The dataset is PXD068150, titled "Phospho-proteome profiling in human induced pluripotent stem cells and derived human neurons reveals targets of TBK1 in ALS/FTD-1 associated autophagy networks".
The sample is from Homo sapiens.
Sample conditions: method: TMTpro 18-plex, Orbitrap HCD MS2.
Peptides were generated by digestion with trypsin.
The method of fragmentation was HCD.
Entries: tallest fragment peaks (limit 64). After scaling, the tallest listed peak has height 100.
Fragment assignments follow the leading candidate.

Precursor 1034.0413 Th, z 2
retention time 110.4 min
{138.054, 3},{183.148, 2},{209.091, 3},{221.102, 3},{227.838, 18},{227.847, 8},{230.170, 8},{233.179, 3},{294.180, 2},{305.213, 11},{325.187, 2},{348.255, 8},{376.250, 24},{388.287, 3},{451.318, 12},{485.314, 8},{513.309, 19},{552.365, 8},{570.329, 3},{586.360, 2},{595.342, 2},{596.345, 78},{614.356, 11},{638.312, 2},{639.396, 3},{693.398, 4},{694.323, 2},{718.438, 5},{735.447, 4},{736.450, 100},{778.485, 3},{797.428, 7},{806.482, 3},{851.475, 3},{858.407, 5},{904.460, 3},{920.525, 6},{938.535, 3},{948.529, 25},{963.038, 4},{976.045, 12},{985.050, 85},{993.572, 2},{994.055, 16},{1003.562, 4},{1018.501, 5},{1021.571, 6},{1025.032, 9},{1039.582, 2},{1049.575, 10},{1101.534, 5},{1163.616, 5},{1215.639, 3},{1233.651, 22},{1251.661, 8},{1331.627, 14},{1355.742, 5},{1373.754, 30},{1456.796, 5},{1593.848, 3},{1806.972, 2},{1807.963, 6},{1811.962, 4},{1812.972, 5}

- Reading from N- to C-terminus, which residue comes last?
  K = lysine.

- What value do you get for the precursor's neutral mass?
  Neutral mass = 2 × (m/z − 1.00728) = 2066.068 Da.

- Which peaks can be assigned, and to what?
  y4	736.450
precursor-H3PO4^2	985.050
b3-H3PO4	596.345
y10	1373.754
y6	948.529
b1	376.250
b9-H3PO4	1233.651
b2	513.309
b9	1331.627
y1	451.318
intact tag	305.213
y7	1049.575
precursor-H2O^2	1025.032
a2	485.314
a1	348.255
y2	552.365
y12-H3PO4^2	797.428
b7-H3PO4	1021.571
b6-H3PO4	920.525
b6	1018.501
y11-H3PO4	1456.796
b7-H2O	1101.534
y4-H2O	718.438
y8	1163.616
y10-H2O	1355.742
b4-H3PO4	693.398
y3	639.396
b5-H3PO4	806.482
y12-H3PO4	1593.848
b5	904.460
y5	851.475
int PLNTPD	638.312
int PLN	325.187
b3	694.323

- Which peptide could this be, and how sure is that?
  (tmtpro)-AHT(ph)PLNTPDPSTK(tmtpro) (confidence 0.99)

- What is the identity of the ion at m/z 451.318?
  The identity of the m/z 451.318 peak is y1: the last residue (K), charge 1+.

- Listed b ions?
  b1, b2, b3, b5, b6 and b9.